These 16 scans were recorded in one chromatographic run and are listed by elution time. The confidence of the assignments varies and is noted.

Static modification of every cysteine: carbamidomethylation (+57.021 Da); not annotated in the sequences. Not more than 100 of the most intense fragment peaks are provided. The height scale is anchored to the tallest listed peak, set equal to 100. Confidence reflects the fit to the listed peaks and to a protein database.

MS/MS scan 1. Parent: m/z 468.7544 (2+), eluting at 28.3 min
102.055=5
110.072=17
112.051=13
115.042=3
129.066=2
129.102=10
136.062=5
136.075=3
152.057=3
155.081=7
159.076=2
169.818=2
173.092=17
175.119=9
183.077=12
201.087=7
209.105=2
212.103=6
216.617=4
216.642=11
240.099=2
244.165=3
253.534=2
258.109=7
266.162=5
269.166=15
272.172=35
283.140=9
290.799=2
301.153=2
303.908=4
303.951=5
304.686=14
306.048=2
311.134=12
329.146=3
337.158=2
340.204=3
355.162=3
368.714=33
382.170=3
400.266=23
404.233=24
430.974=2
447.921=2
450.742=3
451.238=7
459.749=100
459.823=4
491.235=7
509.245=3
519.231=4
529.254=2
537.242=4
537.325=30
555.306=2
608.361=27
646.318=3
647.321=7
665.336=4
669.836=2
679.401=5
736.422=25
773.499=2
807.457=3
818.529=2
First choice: EAGAAHKPR, very strong, 99%
What each peak is: a1 (102.055), immonium H (110.072), internal-AG (129.066), a2 (173.092), y1 (175.119), b2-H2O (183.077), b2 (201.087), internal-AH (209.105), b3-H2O (240.099), b3 (258.109), internal-HK (266.162), y4²⁺ (269.166), y2 (272.172), a4 (301.153), y5²⁺ (304.686), b4-H2O (311.134), b4 (329.146), y6²⁺ (340.204), y7²⁺ (368.714), b5-H2O (382.170), y3 (400.266), y8²⁺ (404.233), precursor-H2O²⁺ (459.749), a6 (509.245), b6-H2O (519.231), b6 (537.242), y4 (537.325), y5 (608.361), b7-H2O (647.321), b7 (665.336), y6 (679.401), y7 (736.422), y8 (807.457)

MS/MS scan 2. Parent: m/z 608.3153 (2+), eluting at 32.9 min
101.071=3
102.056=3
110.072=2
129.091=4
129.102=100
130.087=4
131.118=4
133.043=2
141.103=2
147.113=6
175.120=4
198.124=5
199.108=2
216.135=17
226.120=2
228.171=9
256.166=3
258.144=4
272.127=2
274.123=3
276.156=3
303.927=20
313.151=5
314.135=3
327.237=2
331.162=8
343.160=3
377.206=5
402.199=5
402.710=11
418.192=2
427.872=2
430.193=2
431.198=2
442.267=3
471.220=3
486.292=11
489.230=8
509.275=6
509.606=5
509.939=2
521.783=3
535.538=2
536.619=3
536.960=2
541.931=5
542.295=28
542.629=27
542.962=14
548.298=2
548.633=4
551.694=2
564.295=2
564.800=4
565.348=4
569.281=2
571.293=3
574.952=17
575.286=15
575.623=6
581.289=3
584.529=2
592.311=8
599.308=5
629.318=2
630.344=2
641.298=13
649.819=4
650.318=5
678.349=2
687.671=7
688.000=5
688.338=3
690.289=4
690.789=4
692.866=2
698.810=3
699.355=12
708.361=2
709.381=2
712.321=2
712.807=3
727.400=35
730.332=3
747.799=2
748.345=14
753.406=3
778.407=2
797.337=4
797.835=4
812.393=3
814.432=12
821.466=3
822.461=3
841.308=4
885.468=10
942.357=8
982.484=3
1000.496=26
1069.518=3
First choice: SKDASPGSPLEK, very strong, 99%
What each peak is: immonium E (102.056), y1-H2O (129.102), y1-NH3 (130.087), y1 (147.113), b2-H2O (198.124), b2-NH3 (199.108), b2 (216.135), y2-H2O (258.144), y2 (276.156), b3-H2O (313.151), b3-NH3 (314.135), b3 (331.162), b4 (402.199), b5-H2O (471.220), y4 (486.292), b5 (489.230), y11²⁺ (564.800), precursor-H2O²⁺ (599.308), y6 (630.344), b8-H2O (712.321), y7 (727.400), b8 (730.332), y8 (814.432), y9 (885.468), y10-H2O (982.484), y10 (1000.496), b11 (1069.518)

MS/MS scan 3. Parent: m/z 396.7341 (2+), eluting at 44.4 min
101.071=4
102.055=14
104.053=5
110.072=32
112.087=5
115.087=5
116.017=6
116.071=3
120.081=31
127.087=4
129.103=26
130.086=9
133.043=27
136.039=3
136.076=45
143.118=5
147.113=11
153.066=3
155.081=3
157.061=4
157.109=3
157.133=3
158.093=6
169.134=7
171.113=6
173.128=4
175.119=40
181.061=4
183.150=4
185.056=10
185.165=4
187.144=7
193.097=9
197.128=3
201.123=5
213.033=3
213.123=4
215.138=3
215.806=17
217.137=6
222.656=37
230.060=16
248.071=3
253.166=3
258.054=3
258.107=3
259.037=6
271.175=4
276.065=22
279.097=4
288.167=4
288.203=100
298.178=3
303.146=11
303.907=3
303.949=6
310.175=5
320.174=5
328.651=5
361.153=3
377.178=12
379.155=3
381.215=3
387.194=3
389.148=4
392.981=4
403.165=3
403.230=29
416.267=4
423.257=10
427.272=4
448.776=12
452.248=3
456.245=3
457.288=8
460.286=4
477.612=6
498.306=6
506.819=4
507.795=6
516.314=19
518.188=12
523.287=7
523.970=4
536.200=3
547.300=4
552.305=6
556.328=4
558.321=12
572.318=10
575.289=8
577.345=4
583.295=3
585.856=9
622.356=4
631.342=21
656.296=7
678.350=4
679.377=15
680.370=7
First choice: LGVAAAYK, strong, 90%
What each peak is: y1-H2O (129.103), y1-NH3 (130.086), immonium Y (136.076), a2 (143.118), y1 (147.113), b2 (171.113), y2 (310.175), y3 (381.215), y4 (452.248), y5 (523.287), y6 (622.356), y7 (679.377)

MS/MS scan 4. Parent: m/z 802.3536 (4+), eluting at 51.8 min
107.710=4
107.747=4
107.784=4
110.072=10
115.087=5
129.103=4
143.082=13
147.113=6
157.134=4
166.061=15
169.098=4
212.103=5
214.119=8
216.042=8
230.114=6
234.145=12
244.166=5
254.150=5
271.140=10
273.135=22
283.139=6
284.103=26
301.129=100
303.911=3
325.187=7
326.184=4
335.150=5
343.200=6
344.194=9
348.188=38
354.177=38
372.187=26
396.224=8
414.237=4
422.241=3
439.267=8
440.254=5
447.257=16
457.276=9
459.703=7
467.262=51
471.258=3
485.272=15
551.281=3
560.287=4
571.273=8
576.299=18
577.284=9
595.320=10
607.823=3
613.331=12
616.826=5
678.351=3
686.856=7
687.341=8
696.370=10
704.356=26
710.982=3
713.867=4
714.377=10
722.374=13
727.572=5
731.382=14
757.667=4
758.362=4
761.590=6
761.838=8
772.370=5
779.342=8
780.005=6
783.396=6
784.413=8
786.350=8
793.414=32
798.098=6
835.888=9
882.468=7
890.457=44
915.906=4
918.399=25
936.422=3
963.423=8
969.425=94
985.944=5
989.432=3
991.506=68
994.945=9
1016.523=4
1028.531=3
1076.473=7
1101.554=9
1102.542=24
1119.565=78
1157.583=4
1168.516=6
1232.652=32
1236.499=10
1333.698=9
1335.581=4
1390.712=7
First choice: YHPTKEN(+0.98)GGDRETFTHVCSAPEDIECR, moderate, 80%
What each peak is: immonium H (110.072), a2 (273.135), b2 (301.129), y2 (335.150), y7²⁺ (459.703), internal-PTKEN(+0.98) (571.273), y4 (577.284), b18³⁺ (710.982), y26⁴⁺ (761.590), y26⁴⁺ 13C (761.838), y20³⁺ (779.342), precursor-NH3⁴⁺ (798.098), y7 (918.399), b16²⁺ (936.422), y25³⁺ (969.425), b17²⁺ (985.944), y8 (989.432), y9 (1076.473), y20²⁺ (1168.516), y10 (1236.499), y11 (1335.581)

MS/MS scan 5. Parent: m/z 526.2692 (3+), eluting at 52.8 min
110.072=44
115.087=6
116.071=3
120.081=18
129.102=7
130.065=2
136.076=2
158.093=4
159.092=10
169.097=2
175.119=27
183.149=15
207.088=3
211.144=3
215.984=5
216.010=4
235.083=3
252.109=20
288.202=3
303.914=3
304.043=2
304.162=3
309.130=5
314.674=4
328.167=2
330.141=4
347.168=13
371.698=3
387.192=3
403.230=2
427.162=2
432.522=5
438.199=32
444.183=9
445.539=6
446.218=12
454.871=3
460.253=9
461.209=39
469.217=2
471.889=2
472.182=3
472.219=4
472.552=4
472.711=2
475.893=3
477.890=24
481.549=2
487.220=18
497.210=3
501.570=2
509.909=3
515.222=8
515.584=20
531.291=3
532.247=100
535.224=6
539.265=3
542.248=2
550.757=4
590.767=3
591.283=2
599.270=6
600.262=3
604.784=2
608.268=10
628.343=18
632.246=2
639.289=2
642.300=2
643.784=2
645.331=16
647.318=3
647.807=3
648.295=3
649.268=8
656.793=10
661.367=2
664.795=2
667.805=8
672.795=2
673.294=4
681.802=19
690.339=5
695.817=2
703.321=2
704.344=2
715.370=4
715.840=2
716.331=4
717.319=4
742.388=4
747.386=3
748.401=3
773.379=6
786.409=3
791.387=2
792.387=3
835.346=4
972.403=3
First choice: RSAMPFTASPAPSTR, very strong, 99%
What each peak is: immonium F (120.081), b3²⁺ (158.093), y1 (175.119), y6²⁺ (314.674), b7-H2O²⁺ (387.192), b4 (446.218), y4 (460.253), y5 (531.291), y6 (628.343), b6 (690.339), y7 (715.370), b7-H2O (773.379), y8 (786.409), b7 (791.387)

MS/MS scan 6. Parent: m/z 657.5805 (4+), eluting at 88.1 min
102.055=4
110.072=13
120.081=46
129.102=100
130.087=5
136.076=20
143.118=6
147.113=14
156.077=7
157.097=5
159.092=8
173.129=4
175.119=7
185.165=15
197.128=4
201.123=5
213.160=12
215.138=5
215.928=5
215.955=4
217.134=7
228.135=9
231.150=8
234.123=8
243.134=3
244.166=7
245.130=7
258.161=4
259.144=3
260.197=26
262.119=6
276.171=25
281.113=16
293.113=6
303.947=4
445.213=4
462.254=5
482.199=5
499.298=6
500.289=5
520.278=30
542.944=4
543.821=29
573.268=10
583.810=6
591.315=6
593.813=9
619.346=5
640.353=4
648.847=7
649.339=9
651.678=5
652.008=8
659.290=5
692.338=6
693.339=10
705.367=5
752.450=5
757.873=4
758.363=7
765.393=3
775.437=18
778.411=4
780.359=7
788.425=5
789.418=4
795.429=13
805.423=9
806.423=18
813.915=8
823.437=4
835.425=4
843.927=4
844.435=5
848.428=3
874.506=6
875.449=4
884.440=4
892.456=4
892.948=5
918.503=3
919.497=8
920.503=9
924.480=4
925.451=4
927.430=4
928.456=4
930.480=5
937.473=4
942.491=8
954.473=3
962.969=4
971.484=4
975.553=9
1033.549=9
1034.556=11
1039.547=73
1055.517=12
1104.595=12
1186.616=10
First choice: QGLYE(-18.01)LSANNFELHVSQGNHFIK, weak, 60% / QGLYELS(-18.01)ANNFELHVSQGNHFIK, very weak, 10%
What each peak is (best match): immonium E (102.055), immonium H (110.072), immonium F (120.081), y1-H2O (129.102), y1-NH3 (130.087), immonium Y (136.076), y1 (147.113), y2 (260.197), b4-NH3 (445.213), b5 (573.268), y10²⁺ (583.810), y11²⁺ (640.353), y13²⁺ (778.411), y14²⁺ (835.425), b8 (844.435), y15²⁺ (892.456), b16²⁺ (892.948), y8 (930.480), y17-NH3²⁺ (962.969), y17²⁺ (971.484)

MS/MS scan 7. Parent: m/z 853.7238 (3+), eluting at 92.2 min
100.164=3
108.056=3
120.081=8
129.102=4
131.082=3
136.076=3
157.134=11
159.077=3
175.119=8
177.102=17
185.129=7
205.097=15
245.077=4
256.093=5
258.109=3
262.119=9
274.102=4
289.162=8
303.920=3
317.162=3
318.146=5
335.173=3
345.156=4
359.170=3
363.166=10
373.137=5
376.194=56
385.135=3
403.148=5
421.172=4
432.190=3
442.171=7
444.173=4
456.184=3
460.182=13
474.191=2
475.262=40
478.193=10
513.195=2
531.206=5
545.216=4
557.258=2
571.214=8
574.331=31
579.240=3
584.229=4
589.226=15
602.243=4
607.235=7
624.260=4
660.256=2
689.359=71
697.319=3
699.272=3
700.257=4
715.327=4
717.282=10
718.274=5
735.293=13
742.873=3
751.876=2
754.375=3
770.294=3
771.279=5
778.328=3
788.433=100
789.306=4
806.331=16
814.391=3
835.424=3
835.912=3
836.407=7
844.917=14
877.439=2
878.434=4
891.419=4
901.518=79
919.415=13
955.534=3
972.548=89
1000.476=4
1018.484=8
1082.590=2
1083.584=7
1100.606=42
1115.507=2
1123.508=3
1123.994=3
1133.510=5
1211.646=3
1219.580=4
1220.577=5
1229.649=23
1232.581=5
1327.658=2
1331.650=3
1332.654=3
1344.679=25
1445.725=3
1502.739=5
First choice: no reliable match

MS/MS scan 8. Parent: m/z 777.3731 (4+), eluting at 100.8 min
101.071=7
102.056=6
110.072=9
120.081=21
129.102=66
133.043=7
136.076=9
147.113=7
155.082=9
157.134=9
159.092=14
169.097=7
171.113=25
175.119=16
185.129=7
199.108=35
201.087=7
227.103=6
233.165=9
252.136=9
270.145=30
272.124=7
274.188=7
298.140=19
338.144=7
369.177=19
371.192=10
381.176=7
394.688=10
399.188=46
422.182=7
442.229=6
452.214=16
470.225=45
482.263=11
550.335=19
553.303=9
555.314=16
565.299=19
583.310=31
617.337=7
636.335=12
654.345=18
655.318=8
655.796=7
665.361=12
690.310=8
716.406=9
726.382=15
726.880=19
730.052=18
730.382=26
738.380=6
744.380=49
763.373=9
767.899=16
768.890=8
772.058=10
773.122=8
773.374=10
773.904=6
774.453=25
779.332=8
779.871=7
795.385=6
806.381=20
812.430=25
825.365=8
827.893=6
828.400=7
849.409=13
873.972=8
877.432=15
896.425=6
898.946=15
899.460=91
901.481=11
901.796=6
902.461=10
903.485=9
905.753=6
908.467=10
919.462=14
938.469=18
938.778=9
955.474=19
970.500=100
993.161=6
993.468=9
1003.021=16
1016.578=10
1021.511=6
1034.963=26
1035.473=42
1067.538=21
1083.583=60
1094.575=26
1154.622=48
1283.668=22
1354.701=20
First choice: no confident match

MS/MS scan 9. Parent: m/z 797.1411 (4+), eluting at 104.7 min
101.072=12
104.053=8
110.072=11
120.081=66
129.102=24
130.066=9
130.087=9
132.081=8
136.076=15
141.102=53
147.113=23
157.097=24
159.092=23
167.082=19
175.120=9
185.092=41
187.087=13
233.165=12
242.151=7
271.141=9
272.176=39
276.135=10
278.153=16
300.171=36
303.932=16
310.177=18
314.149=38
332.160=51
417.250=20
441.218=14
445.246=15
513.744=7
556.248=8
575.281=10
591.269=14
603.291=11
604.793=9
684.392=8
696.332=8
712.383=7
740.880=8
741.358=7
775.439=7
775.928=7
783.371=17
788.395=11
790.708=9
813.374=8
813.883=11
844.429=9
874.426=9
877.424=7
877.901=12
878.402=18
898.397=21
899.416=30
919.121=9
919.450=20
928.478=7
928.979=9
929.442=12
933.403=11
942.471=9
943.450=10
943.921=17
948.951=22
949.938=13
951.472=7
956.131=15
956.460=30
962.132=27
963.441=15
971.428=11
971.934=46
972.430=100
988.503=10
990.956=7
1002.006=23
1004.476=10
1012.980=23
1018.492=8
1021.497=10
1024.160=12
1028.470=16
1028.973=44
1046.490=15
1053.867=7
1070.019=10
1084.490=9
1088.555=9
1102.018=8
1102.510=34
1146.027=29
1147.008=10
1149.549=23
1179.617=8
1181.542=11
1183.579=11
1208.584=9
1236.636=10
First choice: IWETCKDLLQVSRPEFPWDNIDMYK selected as M+2, very strong, 99%
What each peak is: immonium Q (101.072), immonium M (104.053), immonium F (120.081), y1-H2O (129.102), y1-NH3 (130.087), immonium Y (136.076), y1 (147.113), immonium W (159.092), a2 (272.176), b2 (300.171), y2 (310.177), y3 (441.218), y4 (556.248), y9²⁺ (591.269), y6 (783.371), y7 (898.397), y14²⁺ (899.416), y22³⁺ (919.121), y22³⁺ 13C (919.450), b15²⁺ (928.478), b15²⁺ 13C (928.979), b7 (933.403), y15²⁺ (948.951), y23³⁺ (962.132), b16²⁺ (1002.006), y16-NH3²⁺ (1004.476), y16²⁺ (1012.980), y24³⁺ (1024.160), b8 (1046.490), y8 (1084.490), y9 (1181.542), y19²⁺ (1183.579)

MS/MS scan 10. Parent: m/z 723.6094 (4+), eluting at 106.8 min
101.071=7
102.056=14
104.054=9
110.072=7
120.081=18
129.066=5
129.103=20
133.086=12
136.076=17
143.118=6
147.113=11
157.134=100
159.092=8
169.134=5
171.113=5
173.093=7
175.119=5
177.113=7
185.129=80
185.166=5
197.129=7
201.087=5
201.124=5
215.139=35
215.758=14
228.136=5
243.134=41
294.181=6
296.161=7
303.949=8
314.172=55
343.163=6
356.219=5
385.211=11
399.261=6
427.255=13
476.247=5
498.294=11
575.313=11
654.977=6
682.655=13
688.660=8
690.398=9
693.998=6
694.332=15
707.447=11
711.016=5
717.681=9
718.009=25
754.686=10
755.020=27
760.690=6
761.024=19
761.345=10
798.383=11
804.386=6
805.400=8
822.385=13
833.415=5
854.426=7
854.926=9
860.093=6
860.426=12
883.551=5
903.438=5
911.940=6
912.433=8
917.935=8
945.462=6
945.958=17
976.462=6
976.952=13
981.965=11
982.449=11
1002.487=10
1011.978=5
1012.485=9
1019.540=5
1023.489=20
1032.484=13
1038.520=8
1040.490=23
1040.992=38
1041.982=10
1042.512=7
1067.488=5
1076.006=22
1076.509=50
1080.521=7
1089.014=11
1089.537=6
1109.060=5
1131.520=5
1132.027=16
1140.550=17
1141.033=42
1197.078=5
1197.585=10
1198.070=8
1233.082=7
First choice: ALELAIEAGAEDVKEAEDEEEKN(+0.98)LFK, moderate, 70% / ALELAIEAGAEDVKEAEDEEEKNLFK selected as M+1, very weak, 5%
What each peak is (best match): internal-AG-CO (101.071), immonium E (102.056), immonium F (120.081), internal-AG (129.066), y1-H2O (129.103), y1 (147.113), a2 (157.134), internal-EA-CO (173.093), b2 (185.129), internal-EA (201.087), internal-LE-CO (215.139), internal-LE (243.134), y2 (294.181), b3-H2O (296.161), b3 (314.172), internal-LEL (356.219), internal-AIEA (385.211), a4 (399.261), b4 (427.255), b5 (498.294), y18³⁺ (694.332), y19³⁺ (718.009), y20³⁺ (761.024), y13²⁺ (805.400), y22³⁺ (822.385), y14²⁺ (854.926), y23³⁺ (860.093), y23³⁺ 13C (860.426), y15-H2O²⁺ (903.438), y15²⁺ (912.433), y16²⁺ (976.952), y17²⁺ (1012.485), y18-NH3²⁺ (1032.484), y18²⁺ (1040.992), y19-H2O²⁺ (1067.488), y19²⁺ (1076.509), y20-H2O²⁺ (1132.027), y20²⁺ (1141.033), y21²⁺ (1197.585), y22²⁺ (1233.082)

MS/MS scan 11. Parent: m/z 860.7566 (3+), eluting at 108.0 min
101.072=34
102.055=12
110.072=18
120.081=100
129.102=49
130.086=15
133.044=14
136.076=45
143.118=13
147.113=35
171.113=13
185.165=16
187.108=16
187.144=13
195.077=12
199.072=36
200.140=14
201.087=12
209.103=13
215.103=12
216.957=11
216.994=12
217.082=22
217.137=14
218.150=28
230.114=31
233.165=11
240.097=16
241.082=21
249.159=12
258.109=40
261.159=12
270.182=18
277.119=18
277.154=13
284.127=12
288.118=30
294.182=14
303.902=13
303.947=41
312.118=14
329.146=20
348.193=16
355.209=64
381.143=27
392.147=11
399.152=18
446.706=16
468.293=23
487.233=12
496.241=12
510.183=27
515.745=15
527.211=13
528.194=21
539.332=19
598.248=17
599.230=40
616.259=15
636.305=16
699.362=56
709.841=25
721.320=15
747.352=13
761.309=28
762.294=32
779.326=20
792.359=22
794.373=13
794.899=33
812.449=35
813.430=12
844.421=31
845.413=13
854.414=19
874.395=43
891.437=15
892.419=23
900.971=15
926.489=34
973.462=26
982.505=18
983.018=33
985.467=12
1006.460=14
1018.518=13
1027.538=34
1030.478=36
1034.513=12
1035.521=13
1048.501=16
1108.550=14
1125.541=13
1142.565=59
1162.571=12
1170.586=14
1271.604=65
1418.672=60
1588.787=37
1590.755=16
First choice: RMFGGSGTSSRPSSNRSYVTTSTR selected as M+1, very weak, 35%
What each peak is: immonium F (120.081), immonium Y (136.076), b3-H2O²⁺ (209.103), b8 (794.373), precursor-H2O³⁺ (854.414), y20-H2O²⁺ (1035.521)

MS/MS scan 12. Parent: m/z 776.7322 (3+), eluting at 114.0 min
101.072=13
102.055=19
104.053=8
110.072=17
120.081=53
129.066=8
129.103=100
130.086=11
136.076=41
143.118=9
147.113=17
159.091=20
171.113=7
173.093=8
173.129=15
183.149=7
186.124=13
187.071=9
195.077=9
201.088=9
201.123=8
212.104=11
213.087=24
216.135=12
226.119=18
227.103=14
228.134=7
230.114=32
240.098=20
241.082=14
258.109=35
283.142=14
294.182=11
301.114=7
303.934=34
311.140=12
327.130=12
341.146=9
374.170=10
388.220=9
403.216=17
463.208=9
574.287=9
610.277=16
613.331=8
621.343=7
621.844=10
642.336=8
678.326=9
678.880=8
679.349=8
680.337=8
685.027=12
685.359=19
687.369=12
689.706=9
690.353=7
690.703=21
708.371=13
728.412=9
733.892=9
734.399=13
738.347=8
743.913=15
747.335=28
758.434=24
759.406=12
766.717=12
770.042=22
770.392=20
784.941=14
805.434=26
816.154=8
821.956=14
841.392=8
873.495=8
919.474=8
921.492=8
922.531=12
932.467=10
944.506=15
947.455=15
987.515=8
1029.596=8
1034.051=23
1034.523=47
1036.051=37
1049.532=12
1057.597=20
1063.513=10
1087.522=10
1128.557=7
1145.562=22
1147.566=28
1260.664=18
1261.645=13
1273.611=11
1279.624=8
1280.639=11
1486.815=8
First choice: QEPDNTGVLLLLSSIHFQCR selected as M+1, moderate, 70% / QEPDN(+0.98)TGVLLLLSSIHFQCR, very weak, 20%
What each peak is (best match): a1 (101.072), immonium E (102.055), immonium H (110.072), immonium F (120.081), a2 (230.114), b2-H2O (240.098), b2-NH3 (241.082), b2 (258.109), internal-PDN (327.130), y5²⁺ (374.170), y3 (463.208), y9²⁺ (574.287), y4 (610.277), y11²⁺ (687.369), y12²⁺ (743.913), y5 (747.335), precursor-H2O³⁺ (770.392), y13-NH3²⁺ (784.941), y14²⁺ (821.956), y7 (947.455), b10-H2O (1049.532), y9 (1147.566), y10 (1260.664), y12 (1486.815)

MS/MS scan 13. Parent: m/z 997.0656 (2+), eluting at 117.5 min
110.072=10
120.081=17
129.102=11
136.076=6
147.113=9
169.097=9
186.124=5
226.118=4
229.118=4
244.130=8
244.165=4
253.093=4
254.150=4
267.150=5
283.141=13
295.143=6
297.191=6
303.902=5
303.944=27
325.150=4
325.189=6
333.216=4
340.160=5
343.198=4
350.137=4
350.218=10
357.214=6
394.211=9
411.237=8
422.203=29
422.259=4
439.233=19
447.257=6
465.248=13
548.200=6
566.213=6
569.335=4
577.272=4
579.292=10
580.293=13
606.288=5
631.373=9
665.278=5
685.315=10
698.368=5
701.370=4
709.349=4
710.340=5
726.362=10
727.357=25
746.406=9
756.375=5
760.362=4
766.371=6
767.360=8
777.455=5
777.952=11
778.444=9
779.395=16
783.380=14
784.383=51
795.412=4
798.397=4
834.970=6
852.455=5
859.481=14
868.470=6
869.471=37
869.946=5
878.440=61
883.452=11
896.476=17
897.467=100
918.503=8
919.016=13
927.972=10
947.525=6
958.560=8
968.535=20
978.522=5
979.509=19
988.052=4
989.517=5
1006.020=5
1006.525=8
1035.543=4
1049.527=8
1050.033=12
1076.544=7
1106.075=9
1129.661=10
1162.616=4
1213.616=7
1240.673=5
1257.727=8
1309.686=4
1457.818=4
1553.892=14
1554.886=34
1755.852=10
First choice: VGPANPSLQK(+43.01)VLDALNSVK, strong, 90%
What each peak is: a2 (129.102), y1 (147.113), internal-GPA (226.118), b3 (254.150), internal-PAN (283.141), a4 (297.191), b4 (325.189), y3 (333.216), internal-GPAN (340.160), a5 (411.237), b5-NH3 (422.203), b5 (439.233), y4 (447.257), b7-NH3 (606.288), y6 (631.373), y7 (746.406), y14²⁺ (777.952), y15²⁺ (834.970), y8 (859.481), y17²⁺ (919.016), y18²⁺ (947.525), y9 (958.560), precursor-H2O²⁺ (988.052), b10 (1035.543), y10 (1129.661), y11-NH3 (1240.673), y11 (1257.727), y13 (1457.818), y14 (1554.886)

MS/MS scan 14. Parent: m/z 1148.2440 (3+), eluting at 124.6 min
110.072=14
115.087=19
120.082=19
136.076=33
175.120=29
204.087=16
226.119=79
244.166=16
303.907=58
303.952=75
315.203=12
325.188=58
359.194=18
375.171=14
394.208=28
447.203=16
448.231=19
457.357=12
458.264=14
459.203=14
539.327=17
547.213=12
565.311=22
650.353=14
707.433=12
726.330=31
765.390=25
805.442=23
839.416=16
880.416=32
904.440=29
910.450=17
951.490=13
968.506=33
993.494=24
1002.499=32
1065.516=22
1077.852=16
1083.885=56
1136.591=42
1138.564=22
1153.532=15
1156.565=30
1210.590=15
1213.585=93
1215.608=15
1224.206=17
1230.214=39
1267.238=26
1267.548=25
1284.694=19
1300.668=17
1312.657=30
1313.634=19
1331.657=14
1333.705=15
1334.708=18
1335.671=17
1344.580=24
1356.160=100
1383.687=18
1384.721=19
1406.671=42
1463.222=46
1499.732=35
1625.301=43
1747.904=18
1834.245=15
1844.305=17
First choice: YFYTALSRPAISEPWYIAVGYLDDTQFVR selected as M+1, strong, 90%
What each peak is: immonium F (120.082), immonium Y (136.076), y1 (175.120), internal-PWY (447.203), y5 (650.353), y6 (765.390), y7 (880.416), y8 (993.494), b8 (1002.499), y9-H2O (1138.564), y9 (1156.565), y10 (1213.585), y11 (1312.657), y12 (1383.687), b13 (1499.732), b28-H2O²⁺ (1625.301)

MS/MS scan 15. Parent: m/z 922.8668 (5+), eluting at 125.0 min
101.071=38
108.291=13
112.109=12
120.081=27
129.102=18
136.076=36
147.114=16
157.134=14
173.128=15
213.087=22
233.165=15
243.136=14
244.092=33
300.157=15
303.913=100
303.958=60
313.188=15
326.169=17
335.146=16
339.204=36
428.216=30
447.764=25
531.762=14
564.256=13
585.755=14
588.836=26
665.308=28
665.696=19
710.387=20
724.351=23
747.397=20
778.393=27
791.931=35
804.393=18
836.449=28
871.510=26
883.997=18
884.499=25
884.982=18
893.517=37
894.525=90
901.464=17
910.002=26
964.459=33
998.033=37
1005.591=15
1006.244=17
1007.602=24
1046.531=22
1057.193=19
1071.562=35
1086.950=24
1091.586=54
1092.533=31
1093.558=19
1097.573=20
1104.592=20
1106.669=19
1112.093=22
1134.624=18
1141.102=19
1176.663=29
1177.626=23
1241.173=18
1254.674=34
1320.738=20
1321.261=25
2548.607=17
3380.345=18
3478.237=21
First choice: VTEGGEPYRLYNLDVFQYELNNPMALYGSVPVLLAHSFHR selected as M+1, weak, 55%
What each peak is: immonium Q (101.071), immonium F (120.081), immonium Y (136.076), a2 (173.128), y10²⁺ (588.836), y18³⁺ (665.696), y13²⁺ (710.387), y14²⁺ (791.931), b14²⁺ (804.393), y16²⁺ (883.997), y16²⁺ 13C (884.499), y18²⁺ (998.033), y19-NH3²⁺ (1046.531), y20²⁺ (1112.093), y10 (1176.663)

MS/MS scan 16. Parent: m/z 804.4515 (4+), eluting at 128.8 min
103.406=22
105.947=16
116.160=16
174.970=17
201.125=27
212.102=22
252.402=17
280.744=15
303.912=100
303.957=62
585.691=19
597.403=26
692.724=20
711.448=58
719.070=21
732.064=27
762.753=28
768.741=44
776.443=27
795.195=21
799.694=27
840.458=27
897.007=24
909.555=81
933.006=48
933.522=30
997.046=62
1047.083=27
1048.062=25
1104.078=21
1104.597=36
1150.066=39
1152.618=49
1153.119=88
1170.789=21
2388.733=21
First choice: RLTLLGGPTPNTGAALEFVLRNILTSSTGSR selected as M+2, weak, 60%
What each peak is: internal-GGP (212.102), b5 (597.403), b7 (711.448), y22³⁺ (768.741), precursor-NH3⁴⁺ (799.694), y15²⁺ (840.458), y16²⁺ (897.007), b9 (909.555), y20²⁺ (1047.083), y21²⁺ (1104.078), y22²⁺ (1152.618), y22²⁺ 13C (1153.119)

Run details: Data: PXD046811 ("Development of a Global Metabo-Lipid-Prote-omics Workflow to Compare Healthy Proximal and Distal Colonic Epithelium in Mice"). The sample was prepared from Mus musculus. Recorded for this sample: genotype: wild type; health: healthy. Proteins were subjected to digestion with trypsin. The mass spectrometer used was Q Exactive HF-X, with HCD as the fragmentation method.